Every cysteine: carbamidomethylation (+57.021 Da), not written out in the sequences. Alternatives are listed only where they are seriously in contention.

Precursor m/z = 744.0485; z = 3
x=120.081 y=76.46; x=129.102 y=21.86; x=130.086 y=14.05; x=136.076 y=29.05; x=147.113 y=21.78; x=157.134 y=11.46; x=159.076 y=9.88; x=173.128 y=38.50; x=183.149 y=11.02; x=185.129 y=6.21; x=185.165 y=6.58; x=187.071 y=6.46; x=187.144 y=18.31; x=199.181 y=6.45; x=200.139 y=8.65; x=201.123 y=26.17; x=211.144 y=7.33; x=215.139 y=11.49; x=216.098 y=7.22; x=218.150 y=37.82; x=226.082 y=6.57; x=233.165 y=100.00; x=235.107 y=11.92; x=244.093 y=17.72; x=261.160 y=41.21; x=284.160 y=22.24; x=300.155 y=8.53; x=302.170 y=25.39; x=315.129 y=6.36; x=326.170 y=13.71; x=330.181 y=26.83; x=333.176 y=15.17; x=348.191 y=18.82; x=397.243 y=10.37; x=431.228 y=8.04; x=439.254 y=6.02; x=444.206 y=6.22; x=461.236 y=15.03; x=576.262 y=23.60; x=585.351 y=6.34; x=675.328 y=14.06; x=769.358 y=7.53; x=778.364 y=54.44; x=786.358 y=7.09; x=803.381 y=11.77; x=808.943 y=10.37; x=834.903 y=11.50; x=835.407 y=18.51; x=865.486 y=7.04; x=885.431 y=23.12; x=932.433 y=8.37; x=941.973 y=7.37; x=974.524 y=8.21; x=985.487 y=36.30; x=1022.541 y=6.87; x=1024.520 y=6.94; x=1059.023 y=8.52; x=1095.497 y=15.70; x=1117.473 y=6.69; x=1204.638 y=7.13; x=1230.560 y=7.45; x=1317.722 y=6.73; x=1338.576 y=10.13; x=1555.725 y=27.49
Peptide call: IFSITLPLDLYEQVDQDAK with a sodium ion in place of a proton (+21.982 Da) (unlocalised) (confidence 90%)
Measured neutral mass: 2229.124 Da
Peaks accounted for: 147.113 [y1], 218.150 [y2], 333.176 [y3], 461.236 [y4], 576.262 [y5], 675.328 [y6], 803.381 [y7], 932.433 [y8], 1095.497 [y9], 1555.725 [y13], 778.364 [y13++], 834.903 [y14++], 885.431 [y15++], 941.973 [y16++], 985.487 [y17++], 1059.023 [y18++], 261.160 [b2], 348.191 [b3], 129.102 [y1-H2O], 130.086 [y1-NH3], 200.139 [y2-H2O], 201.123 [y2-NH3], 444.206 [y4-NH3], 786.358 [y7-NH3], 769.358 [y13-H2O++], 330.181 [b3-H2O], 233.165 [a2], 159.076 [int. DA-CO], 183.149 [int. LP-CO], 187.071 [int. DA], 187.144 [int. IT-CO], 211.144 [int. LP], 215.139 [int. IT], 216.098 [int. DQ-CO], 235.107 [int. FS], 244.093 [int. DQ], 284.160 [int. SIT-H2O], 302.170 [int. SIT], 315.129 [int. QDA], 120.081 [imm F], 136.076 [imm Y], 835.407 [y14++ iso1]

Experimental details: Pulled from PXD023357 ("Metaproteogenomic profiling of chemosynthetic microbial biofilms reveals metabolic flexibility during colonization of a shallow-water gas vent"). Recorded for this sample: organism: microbial mat metagenome (Epsilon- and Gammaproteobacteria); material: filamentous microbial biofilm; setting: shallow-water marine gas vent, about 3 m depth; extract: total protein, Laemmli buffer and urea, in-gel trypsin digest; method: label-free nanoLC-MS/MS, C18, Q Exactive HF, data-dependent acquisition. The digesting enzyme was trypsin.